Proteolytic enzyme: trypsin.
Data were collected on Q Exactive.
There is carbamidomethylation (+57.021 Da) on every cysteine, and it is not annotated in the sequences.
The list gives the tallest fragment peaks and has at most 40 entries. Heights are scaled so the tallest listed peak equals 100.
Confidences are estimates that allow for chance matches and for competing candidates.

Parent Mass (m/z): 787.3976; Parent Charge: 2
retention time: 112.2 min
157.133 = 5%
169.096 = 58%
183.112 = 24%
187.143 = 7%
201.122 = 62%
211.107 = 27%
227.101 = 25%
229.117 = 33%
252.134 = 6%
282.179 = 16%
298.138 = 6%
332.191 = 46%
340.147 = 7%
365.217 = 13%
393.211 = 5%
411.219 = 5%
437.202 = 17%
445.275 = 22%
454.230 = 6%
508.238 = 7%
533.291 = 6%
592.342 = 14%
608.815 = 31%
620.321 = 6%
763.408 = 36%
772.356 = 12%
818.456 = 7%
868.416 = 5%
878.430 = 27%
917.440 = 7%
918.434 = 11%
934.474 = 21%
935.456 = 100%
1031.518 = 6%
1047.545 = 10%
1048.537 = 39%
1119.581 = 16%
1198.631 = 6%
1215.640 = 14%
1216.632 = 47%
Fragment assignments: 332.191 [y3]; 445.275 [y4]; 592.342 [y5]; 763.408 [y7]; 878.430 [y8]; 935.456 [y9]; 1048.537 [y10]; 1119.581 [y11]; 1216.632 [y12]; 608.815 [y12^2]; 229.117 [b2]; 918.434 [y9-NH3]; 1031.518 [y10-NH3]; 211.107 [b2-H2O]; 340.147 [b3-H2O]; 437.202 [b4-H2O]; 508.238 [b5-H2O]; 201.122 [a2]; 169.096 [internal PA]; 227.101 [internal EP]; 282.179 [internal PAL]; 298.138 [internal EPA]; 411.219 [internal EPAL]; 454.230 [internal PALGN[Deamidated]]
Proposed peptide: EVEPALGN[Deamidated]GNFLGQK
Match probability: 98%
Other contenders: none close
Molecular formula: C69H108N18O24
Monoisotopic mass: 1572.7784 Da
Error: +1.4 ppm
Share of listed intensity explained: 81%